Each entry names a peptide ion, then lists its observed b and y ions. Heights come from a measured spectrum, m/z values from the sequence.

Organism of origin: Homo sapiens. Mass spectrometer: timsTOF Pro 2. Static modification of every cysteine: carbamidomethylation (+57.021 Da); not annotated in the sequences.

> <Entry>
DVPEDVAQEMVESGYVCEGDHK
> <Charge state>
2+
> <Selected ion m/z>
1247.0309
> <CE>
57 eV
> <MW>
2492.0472
m=284.172 i=478 (y2)
m=441.198 i=458 (b4)
m=456.220 i=413 (y4)
m=556.225 i=552 (b5)
m=585.263 i=333 (y5)
m=655.293 i=1000 (b6)
m=726.330 i=771 (b7)
m=745.293 i=104 (y6)
m=854.389 i=403 (b8)
m=983.432 i=204 (b9)
m=1064.447 i=293 (y9)
m=1151.479 i=637 (y10)
m=1213.541 i=239 (b11)
END

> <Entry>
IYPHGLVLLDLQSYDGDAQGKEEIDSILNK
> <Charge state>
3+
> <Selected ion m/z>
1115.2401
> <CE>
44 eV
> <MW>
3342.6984
m=374.240 i=330 (y3)
m=511.266 i=256 (b4)
m=574.356 i=291 (y5)
m=681.372 i=538 (b6)
m=689.383 i=383 (y6)
m=722.886 i=516 (y13^2+)
m=725.409 i=330 (b13^2+)
m=780.440 i=260 (b7)
m=802.467 i=1000 (y7)
m=893.524 i=388 (b8)
m=931.509 i=353 (y8)
m=991.471 i=410 (y18^2+)
m=1006.608 i=264 (b9)
m=1282.640 i=471 (y23^2+)
m=1388.716 i=493 (y25^2+)
END

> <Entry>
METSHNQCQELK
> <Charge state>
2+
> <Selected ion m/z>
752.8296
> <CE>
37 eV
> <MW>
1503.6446
m=260.197 i=783 (y2)
m=700.272 i=930 (b6)
m=805.387 i=713 (y6)
m=828.331 i=357 (b7)
m=919.430 i=698 (y7)
m=1056.489 i=527 (y8)
m=1244.569 i=1000 (y10)
m=1245.462 i=589 (b10)
END

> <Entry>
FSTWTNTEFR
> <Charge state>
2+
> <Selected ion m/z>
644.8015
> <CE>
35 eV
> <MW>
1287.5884
m=322.187 i=210 (y2)
m=451.230 i=99 (y3)
m=522.235 i=62 (b4)
m=552.278 i=225 (y4)
m=666.321 i=498 (y5)
m=767.368 i=1000 (y6)
m=953.448 i=324 (y7)
m=1054.495 i=207 (y8)
m=1141.527 i=127 (y9)
END

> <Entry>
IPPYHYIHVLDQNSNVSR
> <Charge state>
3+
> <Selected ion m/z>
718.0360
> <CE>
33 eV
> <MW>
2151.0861
m=262.151 i=84 (y2)
m=308.197 i=334 (b3)
m=402.702 i=377 (y7^2+)
m=460.215 i=314 (y8^2+)
m=471.260 i=182 (b4)
m=475.262 i=225 (y4)
m=511.266 i=259 (b8^2+)
m=516.757 i=389 (y9^2+)
m=560.801 i=415 (b9^2+)
m=562.294 i=666 (y5)
m=566.291 i=346 (y10^2+)
m=608.319 i=216 (b5)
m=617.343 i=346 (b10^2+)
m=634.821 i=507 (y11^2+)
m=674.856 i=196 (b11^2+)
m=676.337 i=524 (y6)
m=691.363 i=398 (y12^2+)
m=738.885 i=222 (b12^2+)
m=771.382 i=438 (b6)
m=772.894 i=205 (y13^2+)
m=795.907 i=236 (b13^2+)
m=804.396 i=784 (y7)
m=841.424 i=594 (y14^2+)
m=884.466 i=107 (b7)
m=919.423 i=461 (y8)
m=922.956 i=571 (y15^2+)
m=971.482 i=1000 (y16^2+)
m=1020.008 i=366 (y17^2+)
m=1021.525 i=86 (b8)
m=1032.507 i=363 (y9)
m=1120.594 i=89 (b9)
m=1131.575 i=317 (y10)
m=1268.634 i=176 (y11)
m=1381.718 i=133 (y12)
END

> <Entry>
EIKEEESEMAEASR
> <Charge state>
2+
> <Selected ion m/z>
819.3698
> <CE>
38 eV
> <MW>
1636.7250
m=371.229 i=633 (b3)
m=500.271 i=884 (b4)
m=664.308 i=388 (y6)
m=758.357 i=415 (b6)
m=793.351 i=599 (y7)
m=880.383 i=782 (y8)
m=1009.425 i=551 (y9)
m=1138.468 i=1000 (y10)
m=1267.511 i=476 (y11)
END

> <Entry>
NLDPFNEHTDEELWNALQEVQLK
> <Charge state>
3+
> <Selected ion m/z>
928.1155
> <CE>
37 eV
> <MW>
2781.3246
m=343.161 i=215 (b3)
m=388.255 i=272 (y3)
m=487.324 i=246 (y4)
m=614.838 i=443 (y10^2+)
m=616.366 i=290 (y5)
m=744.425 i=320 (y6)
m=777.839 i=710 (b13^2+)
m=857.509 i=189 (y7)
m=870.879 i=610 (b14^2+)
m=927.900 i=202 (b15^2+)
m=928.546 i=368 (y8)
m=963.419 i=1000 (b16^2+)
m=1042.589 i=219 (y9)
m=1220.593 i=504 (y20^2+)
m=1278.106 i=254 (y21^2+)
END

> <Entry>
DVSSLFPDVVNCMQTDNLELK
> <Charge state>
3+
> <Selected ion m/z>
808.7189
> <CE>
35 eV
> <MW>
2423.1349
m=389.167 i=784 (b4)
m=502.251 i=575 (b5)
m=502.324 i=545 (y4)
m=616.366 i=888 (y5)
m=626.289 i=896 (y10^2+)
m=649.319 i=1000 (b6)
m=683.310 i=343 (y11^2+)
m=731.393 i=418 (y6)
m=732.845 i=1000 (y12^2+)
m=832.441 i=470 (y7)
m=888.419 i=769 (y15^2+)
m=960.467 i=455 (b9)
m=960.500 i=396 (y8)
m=961.953 i=560 (y16^2+)
m=1059.536 i=702 (b10)
m=1091.540 i=67 (y9)
m=1251.571 i=604 (y10)
END

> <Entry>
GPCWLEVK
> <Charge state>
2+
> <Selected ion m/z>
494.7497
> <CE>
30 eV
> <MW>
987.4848
m=315.112 i=491 (b3)
m=375.224 i=856 (y3)
m=488.308 i=203 (y4)
m=501.191 i=240 (b4)
m=674.387 i=1000 (y5)
m=743.318 i=432 (b6)
m=834.418 i=398 (y6)
m=842.387 i=288 (b7)
END

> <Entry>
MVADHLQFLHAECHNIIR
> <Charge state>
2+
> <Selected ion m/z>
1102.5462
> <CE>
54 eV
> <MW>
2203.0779
m=515.330 i=710 (y4)
m=667.323 i=630 (b6)
m=795.382 i=1000 (b7)
m=941.462 i=270 (y7)
m=1012.499 i=420 (y8)
m=1055.534 i=520 (b9)
m=1149.558 i=920 (y9)
m=1262.642 i=410 (y10)
m=1409.711 i=490 (y11)
END